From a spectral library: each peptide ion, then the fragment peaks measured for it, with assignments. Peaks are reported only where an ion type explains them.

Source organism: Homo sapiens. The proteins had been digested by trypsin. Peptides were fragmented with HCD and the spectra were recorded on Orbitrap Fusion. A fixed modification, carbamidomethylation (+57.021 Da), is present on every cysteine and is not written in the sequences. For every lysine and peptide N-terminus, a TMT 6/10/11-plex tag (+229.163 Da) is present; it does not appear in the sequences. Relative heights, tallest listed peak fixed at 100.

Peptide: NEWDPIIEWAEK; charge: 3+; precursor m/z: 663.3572
102.05 6 E immonium
159.09 44 W immonium
230.17 23 tag ion
243.13 8 internal-IE
376.28 58 y1
473.26 9 b2
487.31 6 y2-H2O
505.32 56 y2
576.36 68 y3
659.34 6 b3
762.44 39 y4
774.36 100 b4
871.42 24 b5
873.46 7 y5-H2O
891.48 31 y5
956.50 14 a6
984.50 66 b6
1004.56 14 y6
1097.58 13 b7
1226.62 24 b8
How sure: confident, 99%

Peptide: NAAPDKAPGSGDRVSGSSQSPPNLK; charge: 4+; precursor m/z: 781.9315
230.17 39 tag ion
344.21 13 b1
376.28 23 y1
399.26 81 y5²⁺
415.25 15 b2
486.29 28 b3
489.36 14 y2
528.32 21 b6²⁺
563.83 50 b7²⁺
603.40 13 y3
698.37 71 b5
700.46 65 y4
747.73 20 b19³⁺
770.41 39 b12²⁺
776.74 56 b20³⁺
777.68 61 prec-NH3⁴⁺
777.93 72 prec-NH3⁴⁺+i
793.45 36 y13²⁺
797.51 61 y5
809.78 100 y20³⁺
880.47 19 y22³⁺
1000.02 56 y18²⁺
1121.08 19 b19²⁺
1156.09 20 b20-NH3²⁺
1164.60 34 b20²⁺
How sure: confident, 99%

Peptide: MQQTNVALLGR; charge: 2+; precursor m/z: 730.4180
175.12 19 y1
230.17 100 tag ion
232.14 7 y2
328.20 7 y3-NH3
333.22 12 a1
361.21 20 b1
489.27 13 b2
617.33 11 b3
721.91 22 prec-NH3²⁺
832.42 22 b5
843.51 11 y8
931.49 16 b6
971.56 18 y9
1002.53 30 b7
1099.62 23 y10
1115.61 17 b8
How sure: confident, 99%

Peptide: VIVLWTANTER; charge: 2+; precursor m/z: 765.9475
158.09 6 y1-NH3
159.09 8 W immonium
175.12 45 y1
230.17 87 tag ion
287.13 7 y2-NH3
301.24 42 a1
329.24 77 b1
388.18 6 y3-NH3
414.33 6 a2
442.32 67 b2
502.23 7 y4-NH3
541.39 56 b3
590.29 11 y5
654.48 61 b4
691.34 18 y6
756.94 12 prec-H2O²⁺
757.44 17 prec-H2O²⁺+i
840.56 22 b5
877.42 45 y7
941.60 17 b6
990.50 54 y8
994.63 7 b7-H2O
1012.64 8 b7
1089.57 60 y9
1126.68 6 b8
1202.65 100 y10
How sure: confident, 99%

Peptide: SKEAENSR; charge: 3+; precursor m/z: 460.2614
112.09 18 R-NH3 immonium
158.09 24 y1-NH3
175.12 57 y1
230.17 54 tag ion
245.12 13 y2-NH3
337.73 13 b2²⁺
359.17 13 y3-NH3
376.19 38 y3
402.25 43 b3²⁺
437.77 39 b4²⁺
454.26 47 prec-H2O³⁺
502.30 100 b5²⁺
531.79 17 y7²⁺
559.32 87 b6²⁺
576.27 38 y5
593.83 18 b7-H2O²⁺
602.83 61 b7²⁺
705.32 15 y6
How sure: confident, 99%